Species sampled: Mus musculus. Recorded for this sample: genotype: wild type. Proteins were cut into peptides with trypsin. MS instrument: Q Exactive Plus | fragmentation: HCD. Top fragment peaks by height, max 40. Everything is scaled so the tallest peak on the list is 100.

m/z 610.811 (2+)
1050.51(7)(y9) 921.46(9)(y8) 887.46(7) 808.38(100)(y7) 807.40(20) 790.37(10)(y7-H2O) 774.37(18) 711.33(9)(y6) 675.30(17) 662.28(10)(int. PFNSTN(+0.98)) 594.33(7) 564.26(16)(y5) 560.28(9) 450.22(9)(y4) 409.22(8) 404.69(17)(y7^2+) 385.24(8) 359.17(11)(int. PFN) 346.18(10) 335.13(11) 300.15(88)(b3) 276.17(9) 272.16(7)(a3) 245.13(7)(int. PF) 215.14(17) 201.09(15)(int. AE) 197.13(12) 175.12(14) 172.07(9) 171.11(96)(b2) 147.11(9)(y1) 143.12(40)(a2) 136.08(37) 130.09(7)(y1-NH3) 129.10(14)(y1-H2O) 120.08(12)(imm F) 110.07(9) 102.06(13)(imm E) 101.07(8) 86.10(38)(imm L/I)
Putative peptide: VAEIPFNSTN(+0.98)K
Reliability: highly likely
Modified residues: deamidation on N10
Elemental formula: C54H85N13O19
Calculated monoisotopic mass: 1219.6085 Da
Share of listed intensity explained: 70%
Bonds covered: 7 of 10
Precursor neutral mass: 1219.607 Da
Order not shown by the fragments: V1-A2, S8-N10